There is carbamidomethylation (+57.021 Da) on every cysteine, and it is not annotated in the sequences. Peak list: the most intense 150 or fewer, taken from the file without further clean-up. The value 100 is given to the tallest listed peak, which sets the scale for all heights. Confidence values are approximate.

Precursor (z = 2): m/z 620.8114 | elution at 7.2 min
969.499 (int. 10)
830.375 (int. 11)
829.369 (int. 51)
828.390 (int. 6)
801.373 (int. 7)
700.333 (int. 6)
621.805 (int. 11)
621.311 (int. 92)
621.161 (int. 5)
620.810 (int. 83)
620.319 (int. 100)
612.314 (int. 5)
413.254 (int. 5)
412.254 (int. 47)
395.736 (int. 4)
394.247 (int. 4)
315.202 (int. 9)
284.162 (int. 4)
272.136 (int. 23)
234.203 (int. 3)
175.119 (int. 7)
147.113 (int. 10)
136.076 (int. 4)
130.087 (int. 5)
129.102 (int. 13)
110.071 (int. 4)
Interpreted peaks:
147.113	y1 +K
315.202	y3 +PA
412.254	y4 +P
969.499	y9
272.136	b2 +RN[+0.9840]
700.333	b6
829.369	b7 +E
129.102	y1-H2O
130.087	y1-NH3
394.247	y4-H2O
801.373	a7
620.810	parent++
413.254	y4 isotope
621.311	parent++ isotope
830.375	b7 isotope
Peptide: RN[+0.9840]EIDAEPPAK
Confidence: confident, 98%
Also possible: none
Molecular formula: C52H85N15O20
Intensity explained: 71%
Taxon: Homo sapiens

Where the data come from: Origin (species): Homo sapiens. Sample details: material: cell lysate affinity pull-down. Enzyme: trypsin. For these measurements the instrument was Q Exactive Plus and fragmentation was done by HCD.